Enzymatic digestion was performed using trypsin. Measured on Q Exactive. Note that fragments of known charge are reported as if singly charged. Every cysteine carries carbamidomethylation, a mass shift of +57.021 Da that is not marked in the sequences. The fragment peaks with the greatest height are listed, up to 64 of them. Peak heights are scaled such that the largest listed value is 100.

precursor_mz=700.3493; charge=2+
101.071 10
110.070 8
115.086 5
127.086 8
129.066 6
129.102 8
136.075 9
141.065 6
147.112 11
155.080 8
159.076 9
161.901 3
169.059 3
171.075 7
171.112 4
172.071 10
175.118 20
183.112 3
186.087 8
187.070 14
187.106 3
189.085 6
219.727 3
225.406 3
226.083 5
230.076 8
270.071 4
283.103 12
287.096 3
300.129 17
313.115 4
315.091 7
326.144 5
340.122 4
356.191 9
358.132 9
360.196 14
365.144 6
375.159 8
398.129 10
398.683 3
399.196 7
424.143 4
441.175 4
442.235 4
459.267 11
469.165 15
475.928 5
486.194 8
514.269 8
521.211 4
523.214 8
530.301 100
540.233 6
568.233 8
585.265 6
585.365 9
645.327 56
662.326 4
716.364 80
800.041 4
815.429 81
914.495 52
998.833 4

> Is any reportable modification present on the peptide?
Yes. Modification list: deamidation on N9.

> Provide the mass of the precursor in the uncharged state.
With 1.00728 as the proton mass, (m/z − 1.00728) × 2 = 1398.684 Da.

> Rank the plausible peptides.
ADNGQVVAN[+0.9840]AVGQR - firm

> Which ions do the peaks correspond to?
y5 (530.301), y8 (815.429), y7 (716.364), y6 (645.327), y9 (914.495), y1 (175.118), int(NGQ) (300.129), b5-17 (469.165), y3 (360.196), b2 (187.070), b3-18 (283.103), y4 (459.267), Q immonium (101.071), int(NG) (172.071), b4 (358.132), a2 (159.076), int(AVGQ) (356.191), b6-17 (568.233), int(GQ) (186.087), b5 (486.194), int(DN) (230.076), int(NGQV) (399.196), b6 (585.265), y4-17 (442.235), int(VA) (171.112), b4-18 (340.122), b2-18 (169.059), int(DNG) (287.096)

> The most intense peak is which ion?
The signal at m/z 530.301 corresponds to y5, namely the last 5 residues (AVGQR), charge 1+.

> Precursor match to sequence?
Taking 700.3499 as the calculated m/z, the error equals -0.8 ppm.

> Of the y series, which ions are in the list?
y1, y3, y4, y5, y6, y7, y8 and y9.

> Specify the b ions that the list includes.
b2, b4, b5 and b6.